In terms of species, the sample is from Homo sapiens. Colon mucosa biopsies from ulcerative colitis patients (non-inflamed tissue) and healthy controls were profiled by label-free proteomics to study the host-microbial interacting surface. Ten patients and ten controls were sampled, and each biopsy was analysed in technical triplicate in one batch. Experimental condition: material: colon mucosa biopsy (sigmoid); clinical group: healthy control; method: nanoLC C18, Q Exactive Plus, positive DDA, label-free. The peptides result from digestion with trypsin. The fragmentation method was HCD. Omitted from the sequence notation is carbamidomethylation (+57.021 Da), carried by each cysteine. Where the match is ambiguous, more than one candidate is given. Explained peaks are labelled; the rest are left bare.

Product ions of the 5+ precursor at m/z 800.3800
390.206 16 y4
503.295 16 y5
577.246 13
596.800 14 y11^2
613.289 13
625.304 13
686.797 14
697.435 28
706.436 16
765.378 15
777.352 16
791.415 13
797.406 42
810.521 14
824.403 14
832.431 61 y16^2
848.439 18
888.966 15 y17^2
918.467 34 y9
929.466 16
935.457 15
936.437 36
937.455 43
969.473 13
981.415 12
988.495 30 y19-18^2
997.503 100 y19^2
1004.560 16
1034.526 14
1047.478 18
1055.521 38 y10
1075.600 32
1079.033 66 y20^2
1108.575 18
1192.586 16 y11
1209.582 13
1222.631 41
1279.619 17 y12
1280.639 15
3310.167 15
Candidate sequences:
* ASLYLSTHN(+0.98)GNMYTSSLYGCLASLLSHHSAQELAGSR, probability 70%
* ASLYLSTHNGN(+0.98)MYTSSLYGCLASLLSHHSAQELAGSR, probability 15%
* ASLYLSTHNGNMYTSSLYGCLASLLSHHSAQELAGSR at M+1, probability 5%
Protein: Hydroxymethylglutaryl-CoA synthase, mitochondrial (HMGCS2, P54868); Precursor neutral mass: 3996.864 Da